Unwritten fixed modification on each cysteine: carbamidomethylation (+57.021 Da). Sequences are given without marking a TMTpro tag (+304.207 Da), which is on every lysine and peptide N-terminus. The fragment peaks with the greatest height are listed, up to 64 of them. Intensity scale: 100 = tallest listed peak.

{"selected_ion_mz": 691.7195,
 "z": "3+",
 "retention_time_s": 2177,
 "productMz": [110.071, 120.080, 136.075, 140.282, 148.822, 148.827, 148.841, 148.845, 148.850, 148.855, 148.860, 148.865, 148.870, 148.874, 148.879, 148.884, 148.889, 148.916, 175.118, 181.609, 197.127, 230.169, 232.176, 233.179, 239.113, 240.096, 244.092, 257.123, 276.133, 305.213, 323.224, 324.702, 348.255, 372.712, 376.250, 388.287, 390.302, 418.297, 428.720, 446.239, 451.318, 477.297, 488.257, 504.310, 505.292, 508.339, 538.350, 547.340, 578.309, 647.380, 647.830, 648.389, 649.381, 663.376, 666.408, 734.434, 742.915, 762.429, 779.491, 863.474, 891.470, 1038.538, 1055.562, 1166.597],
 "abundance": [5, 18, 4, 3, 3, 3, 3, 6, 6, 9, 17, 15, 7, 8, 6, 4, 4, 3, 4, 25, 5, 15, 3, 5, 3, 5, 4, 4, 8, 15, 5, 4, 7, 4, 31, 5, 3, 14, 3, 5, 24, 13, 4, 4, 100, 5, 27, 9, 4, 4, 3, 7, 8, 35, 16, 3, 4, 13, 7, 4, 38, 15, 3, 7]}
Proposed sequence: LETNEFQQLQSK, confident, 99%
Molecular formula: C79[13C]14H151N19[15N]4O29
Monoisotopic mass: 2072.1399 Da
Share of listed intensity explained: 35%
Precursor neutral mass: 2072.137 Da
Order not shown by the fragments: none
Interpreted peaks: 120.080 is imm. F, 305.213 is whole tag, 324.702 is y3-H2O 2+, 390.302 is a1, 418.297 is b1, 451.318 is y1, 538.350 is y2, 547.340 is b2, 648.389 is b3, 649.381 is y3-NH3, 666.408 is y3, 734.434 is a4, 762.429 is b4, 779.491 is y4, 863.474 is a5, 891.470 is b5, 1038.538 is b6, 1166.597 is b7

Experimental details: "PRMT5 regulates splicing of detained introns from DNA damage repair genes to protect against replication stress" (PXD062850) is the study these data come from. The sample is from Homo sapiens. Enzyme: trypsin. How were the spectra acquired? On Orbitrap Eclipse, using HCD.